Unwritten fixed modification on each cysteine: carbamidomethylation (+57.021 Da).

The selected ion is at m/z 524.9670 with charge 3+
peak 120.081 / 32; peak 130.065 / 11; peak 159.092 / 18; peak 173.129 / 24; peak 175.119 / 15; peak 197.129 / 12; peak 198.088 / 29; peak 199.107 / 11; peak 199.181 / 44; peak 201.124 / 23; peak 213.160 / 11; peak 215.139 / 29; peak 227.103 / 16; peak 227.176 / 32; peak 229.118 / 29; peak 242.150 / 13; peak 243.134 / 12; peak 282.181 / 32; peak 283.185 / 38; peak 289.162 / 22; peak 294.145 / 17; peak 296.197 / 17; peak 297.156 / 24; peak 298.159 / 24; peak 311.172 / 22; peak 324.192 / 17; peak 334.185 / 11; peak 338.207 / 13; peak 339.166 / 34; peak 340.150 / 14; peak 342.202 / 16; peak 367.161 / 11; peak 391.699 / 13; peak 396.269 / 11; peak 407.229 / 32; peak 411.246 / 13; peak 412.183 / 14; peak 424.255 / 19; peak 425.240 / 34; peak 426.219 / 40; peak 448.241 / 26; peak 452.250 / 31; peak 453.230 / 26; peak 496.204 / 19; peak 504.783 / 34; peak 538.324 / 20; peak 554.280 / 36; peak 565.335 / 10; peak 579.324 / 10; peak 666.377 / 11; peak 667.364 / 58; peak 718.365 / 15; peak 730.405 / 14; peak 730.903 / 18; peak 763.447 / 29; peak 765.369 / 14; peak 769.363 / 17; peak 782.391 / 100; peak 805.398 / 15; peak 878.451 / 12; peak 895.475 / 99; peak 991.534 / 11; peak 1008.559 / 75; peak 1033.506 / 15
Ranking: {"LE[Dehydrated]NLLLLDLQHNR": "50%", "something unlisted": "50%"}
Measured neutral mass: 1571.879 Da
Fragment matches:
peak 120.081 / 32 (n/a); peak 130.065 / 11 (n/a); peak 159.092 / 18 (n/a); peak 173.129 / 24 (n/a); peak 175.119 / 15 (y1+); peak 197.129 / 12 (a2+); peak 198.088 / 29 (n/a); peak 199.107 / 11 (n/a); peak 199.181 / 44 (int. LL-CO); peak 201.124 / 23 (int. LD-CO); peak 213.160 / 11 (n/a); peak 215.139 / 29 (n/a); peak 227.103 / 16 (n/a); peak 227.176 / 32 (int. LL); peak 229.118 / 29 (int. LD); peak 242.150 / 13 (int. LQ); peak 243.134 / 12 (n/a); peak 282.181 / 32 (n/a); peak 283.185 / 38 (n/a); peak 289.162 / 22 (y2+); peak 294.145 / 17 (n/a); peak 296.197 / 17 (n/a); peak 297.156 / 24 (n/a); peak 298.159 / 24 (n/a); peak 311.172 / 22 (a3+); peak 324.192 / 17 (n/a); peak 334.185 / 11 (y5++); peak 338.207 / 13 (n/a); peak 339.166 / 34 (b3+); peak 340.150 / 14 (n/a); peak 342.202 / 16 (int. LLD); peak 367.161 / 11 (n/a); peak 391.699 / 13 (y6++); peak 396.269 / 11 (n/a); peak 407.229 / 32 (n/a); peak 411.246 / 13 (n/a); peak 412.183 / 14 (n/a); peak 424.255 / 19 (a4+); peak 425.240 / 34 (n/a); peak 426.219 / 40 (y3+); peak 448.241 / 26 (y7++); peak 452.250 / 31 (b4+); peak 453.230 / 26 (n/a); peak 496.204 / 19 (n/a); peak 504.783 / 34 (y8++); peak 538.324 / 20 (n/a); peak 554.280 / 36 (y4+); peak 565.335 / 10 (b5+); peak 579.324 / 10 (n/a); peak 666.377 / 11 (y11-NH3++); peak 667.364 / 58 (y5+); peak 718.365 / 15 (n/a); peak 730.405 / 14 (y12++); peak 730.903 / 18 (y12++ isotope); peak 763.447 / 29 (n/a); peak 765.369 / 14 (y6-NH3+); peak 769.363 / 17 (n/a); peak 782.391 / 100 (y6+); peak 805.398 / 15 (n/a); peak 878.451 / 12 (y7-NH3+); peak 895.475 / 99 (y7+); peak 991.534 / 11 (y8-NH3+); peak 1008.559 / 75 (y8+); peak 1033.506 / 15 (n/a)

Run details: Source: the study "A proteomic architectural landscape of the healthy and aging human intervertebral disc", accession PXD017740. The origin of the sample is Homo sapiens. The sample: material: intervertebral disc; extract: 4M guanidine hydrochloride extract, tryptic peptides; fraction: high pH reversed-phase fraction 2. Digestion of the proteins employed trypsin. MS2 spectra: HCD, acquired on Orbitrap Fusion Lumos.